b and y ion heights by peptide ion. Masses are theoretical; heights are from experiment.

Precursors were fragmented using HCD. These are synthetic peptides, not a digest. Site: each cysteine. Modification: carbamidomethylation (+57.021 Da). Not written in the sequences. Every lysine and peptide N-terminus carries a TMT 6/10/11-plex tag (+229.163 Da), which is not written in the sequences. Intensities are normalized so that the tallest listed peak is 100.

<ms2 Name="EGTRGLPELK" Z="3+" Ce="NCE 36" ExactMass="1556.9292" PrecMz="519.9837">
<productMz>337.1952 358.2312 359.2128 365.7059 376.2757 416.2343 422.2479 470.7743 489.3598 517.2819 535.2956 571.8584 591.8376 600.3691 618.4024 673.3831 715.4551 730.4045 828.5392 843.4886 885.5607 1069.5840 1182.6680</productMz>
<relInt>29 60 11 15 42 4 14 4 67 8 47 2 13 40 36 3 100 4 7 6 16 7 3</relInt>
<assignment>"b4 2+" "y4 2+" "b1" "b5 2+" "y1" "b2" "b6 2+" "b7 2+" "y2" "b3" "b8 2+" "y8 2+" "b9 2+" "y9 2+" "y3" "b4" "y4" "b5" "y5" "b6" "y6" "b8" "b9"</assignment>
</ms2>

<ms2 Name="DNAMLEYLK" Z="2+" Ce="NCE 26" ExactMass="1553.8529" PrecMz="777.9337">
<productMz>345.1971 376.2757 459.2401 489.3598 530.2772 652.4232 661.3177 774.4017 781.4657 894.5498 903.4443 1025.5902 1066.5077 1096.6274 1179.5917 1210.6703</productMz>
<relInt>51 100 30 42 49 73 58 46 55 50 84 35 44 23 46 37</relInt>
<assignment>"b1" "y1" "b2" "y2" "b3" "y3" "b4" "b5" "y4" "y5" "b6" "y6" "b7" "y7" "b8" "y8"</assignment>
</ms2>

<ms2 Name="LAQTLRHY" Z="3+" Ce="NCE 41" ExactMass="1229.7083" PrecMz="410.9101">
<productMz>182.0812 319.1401 343.2543 414.2914 456.7950 475.2412 542.3500 588.3253 643.3976 689.3729 756.4817</productMz>
<relInt>41 21 100 62 6 10 25 15 13 12 8</relInt>
<assignment>"y1" "y2" "b1" "b2" "b6 2+" "y3" "b3" "y4" "b4" "y5" "b5"</assignment>
</ms2>